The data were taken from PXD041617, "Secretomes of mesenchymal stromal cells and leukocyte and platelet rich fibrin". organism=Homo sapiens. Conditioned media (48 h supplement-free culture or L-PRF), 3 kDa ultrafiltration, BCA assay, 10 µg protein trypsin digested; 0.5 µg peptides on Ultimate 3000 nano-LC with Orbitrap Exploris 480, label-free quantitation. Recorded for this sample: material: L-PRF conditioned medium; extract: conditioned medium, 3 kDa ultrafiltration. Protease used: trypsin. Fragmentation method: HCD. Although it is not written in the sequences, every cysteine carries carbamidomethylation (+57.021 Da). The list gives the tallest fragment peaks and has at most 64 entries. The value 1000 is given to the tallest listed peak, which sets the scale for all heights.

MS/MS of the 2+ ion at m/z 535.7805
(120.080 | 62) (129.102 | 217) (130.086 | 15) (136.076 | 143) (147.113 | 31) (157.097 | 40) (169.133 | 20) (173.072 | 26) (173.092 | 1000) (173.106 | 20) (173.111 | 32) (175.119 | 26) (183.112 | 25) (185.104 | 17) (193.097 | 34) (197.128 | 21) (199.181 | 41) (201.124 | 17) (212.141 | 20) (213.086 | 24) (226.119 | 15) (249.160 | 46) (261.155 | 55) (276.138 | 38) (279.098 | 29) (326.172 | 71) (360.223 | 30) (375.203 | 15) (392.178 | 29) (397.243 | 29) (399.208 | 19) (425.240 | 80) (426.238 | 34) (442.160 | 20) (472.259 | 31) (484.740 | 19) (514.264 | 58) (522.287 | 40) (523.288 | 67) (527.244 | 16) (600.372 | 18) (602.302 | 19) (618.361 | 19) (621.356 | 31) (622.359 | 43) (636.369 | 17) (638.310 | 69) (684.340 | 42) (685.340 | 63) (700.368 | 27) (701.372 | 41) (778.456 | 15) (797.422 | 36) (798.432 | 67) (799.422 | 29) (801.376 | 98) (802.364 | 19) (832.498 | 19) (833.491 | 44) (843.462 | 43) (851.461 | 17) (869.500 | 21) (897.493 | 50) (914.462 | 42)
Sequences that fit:
  GVLYDYVNK (prob. 99%)
Modified residues: none | Elemental formula: C50H75N11O15 | Precursor mass error: +1.9 ppm | Share of listed intensity explained: 25% | Bond coverage: 7 of 8 | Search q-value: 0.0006 | Protein's organism: Homo sapiens | Residues the ladder does not order: G1-V2
Peak identities:
(120.080 | 62)(none) (129.102 | 217)(a2) (130.086 | 15)(y1-NH3) (136.076 | 143)(imm. Y) (147.113 | 31)(y1) (157.097 | 40)(b2) (169.133 | 20)(none) (173.072 | 26)(none) (173.092 | 1000)(none) (173.106 | 20)(none) (173.111 | 32)(none) (175.119 | 26)(none) (183.112 | 25)(none) (185.104 | 17)(none) (193.097 | 34)(none) (197.128 | 21)(none) (199.181 | 41)(none) (201.124 | 17)(none) (212.141 | 20)(none) (213.086 | 24)(none) (226.119 | 15)(none) (249.160 | 46)(none) (261.155 | 55)(y2) (276.138 | 38)(none) (279.098 | 29)(none) (326.172 | 71)(none) (360.223 | 30)(y3) (375.203 | 15)(none) (392.178 | 29)(internal-LYD) (397.243 | 29)(none) (399.208 | 19)(none) (425.240 | 80)(none) (426.238 | 34)(none) (442.160 | 20)(internal-YDY) (472.259 | 31)(none) (484.740 | 19)(none) (514.264 | 58)(none) (522.287 | 40)(none) (523.288 | 67)(y4) (527.244 | 16)(none) (600.372 | 18)(none) (602.302 | 19)(none) (618.361 | 19)(none) (621.356 | 31)(none) (622.359 | 43)(none) (636.369 | 17)(none) (638.310 | 69)(y5) (684.340 | 42)(none) (685.340 | 63)(none) (700.368 | 27)(none) (701.372 | 41)(none) (778.456 | 15)(none) (797.422 | 36)(none) (798.432 | 67)(none) (799.422 | 29)(none) (801.376 | 98)(y6) (802.364 | 19)(none) (832.498 | 19)(none) (833.491 | 44)(none) (843.462 | 43)(none) (851.461 | 17)(none) (869.500 | 21)(none) (897.493 | 50)(none) (914.462 | 42)(y7)